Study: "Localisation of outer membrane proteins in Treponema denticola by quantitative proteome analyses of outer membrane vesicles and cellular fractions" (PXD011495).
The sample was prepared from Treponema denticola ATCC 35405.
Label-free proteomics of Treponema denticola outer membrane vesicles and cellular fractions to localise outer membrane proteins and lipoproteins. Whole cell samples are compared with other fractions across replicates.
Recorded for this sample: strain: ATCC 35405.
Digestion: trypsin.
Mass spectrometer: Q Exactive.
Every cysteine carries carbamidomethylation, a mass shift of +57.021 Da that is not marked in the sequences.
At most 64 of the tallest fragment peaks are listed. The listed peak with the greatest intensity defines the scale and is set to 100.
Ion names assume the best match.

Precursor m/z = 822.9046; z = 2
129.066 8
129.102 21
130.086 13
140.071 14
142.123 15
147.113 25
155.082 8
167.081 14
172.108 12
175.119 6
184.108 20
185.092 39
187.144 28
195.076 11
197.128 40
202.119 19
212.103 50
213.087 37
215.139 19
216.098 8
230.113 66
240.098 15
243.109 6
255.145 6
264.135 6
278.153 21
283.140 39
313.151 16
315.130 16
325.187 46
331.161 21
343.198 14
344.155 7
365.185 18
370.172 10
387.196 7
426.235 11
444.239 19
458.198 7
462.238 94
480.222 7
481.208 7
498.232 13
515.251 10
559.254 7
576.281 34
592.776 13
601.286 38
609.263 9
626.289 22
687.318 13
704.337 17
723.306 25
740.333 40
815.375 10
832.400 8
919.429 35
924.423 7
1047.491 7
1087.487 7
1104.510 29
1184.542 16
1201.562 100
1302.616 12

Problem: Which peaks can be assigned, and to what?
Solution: 1201.56 (y11+); 462.24 (y4+); 230.11 (internal-TQ); 212.10 (internal-NP); 325.19 (b3-H2O+); 197.13 (b2-H2O+); 185.09 (internal-PS); 283.14 (internal-PGQ); 601.29 (y11++); 919.43 (y8+); 576.28 (y5+); 1104.51 (y10+); 187.14 (a2+); 147.11 (y1+); 626.29 (internal-PGQSQQ); 278.15 (y2+); 331.16 (internal-TQT); 129.10 (y1-H2O+); 184.11 (internal-NP-CO); 215.14 (b2+); 202.12 (internal-TQ-CO); 365.19 (y3+); 704.34 (y6+); 313.15 (internal-TQT-H2O); 1184.54 (y11-NH3+); 167.08 (internal-PS-H2O); 343.20 (b3+); 592.78 (y11-NH3++); 687.32 (y6-NH3+); 498.23 (internal-PGQSQ); 130.09 (y1-NH3+); 1302.62 (y12+); 426.24 (b4-H2O+); 815.38 (y7-NH3+); 370.17 (internal-PGQS); 216.10 (internal-QS); 155.08 (internal-PG); 832.40 (y7+); 458.20 (internal-SQQN); 344.16 (internal-QSQ); 1087.49 (y10-NH3+); 559.25 (y5-NH3+); 1047.49 (y9+); 243.11 (internal-QN)

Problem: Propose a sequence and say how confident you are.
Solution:
  LTQTPGQSQQNPSMK (0.99)